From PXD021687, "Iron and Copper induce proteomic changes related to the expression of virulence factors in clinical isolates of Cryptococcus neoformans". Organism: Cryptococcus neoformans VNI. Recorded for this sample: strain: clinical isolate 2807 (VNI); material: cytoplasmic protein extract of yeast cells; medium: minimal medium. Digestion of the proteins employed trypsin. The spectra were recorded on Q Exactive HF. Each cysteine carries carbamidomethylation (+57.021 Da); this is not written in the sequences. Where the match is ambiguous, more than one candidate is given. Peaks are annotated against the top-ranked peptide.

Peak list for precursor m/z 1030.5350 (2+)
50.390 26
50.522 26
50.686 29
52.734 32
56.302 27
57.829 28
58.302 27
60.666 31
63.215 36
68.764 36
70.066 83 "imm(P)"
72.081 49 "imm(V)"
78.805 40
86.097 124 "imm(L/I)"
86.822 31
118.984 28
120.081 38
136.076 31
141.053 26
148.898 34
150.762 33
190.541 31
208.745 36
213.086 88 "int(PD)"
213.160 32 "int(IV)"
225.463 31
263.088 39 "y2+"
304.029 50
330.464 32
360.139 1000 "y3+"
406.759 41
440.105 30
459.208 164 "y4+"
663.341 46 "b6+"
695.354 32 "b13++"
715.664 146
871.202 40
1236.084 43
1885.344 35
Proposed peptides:
1. SPHDIIVAIQEGEIVVPDE: good
Theoretical neutral mass: 2059.0474 Da | Mass error: +3.9 ppm | Intensity explained: 61% | Bonds covered: 5 of 18 | Protein match: Large subunit ribosomal protein L12 (CNAG_01480, J9VTA4) | Species: Cryptococcus neoformans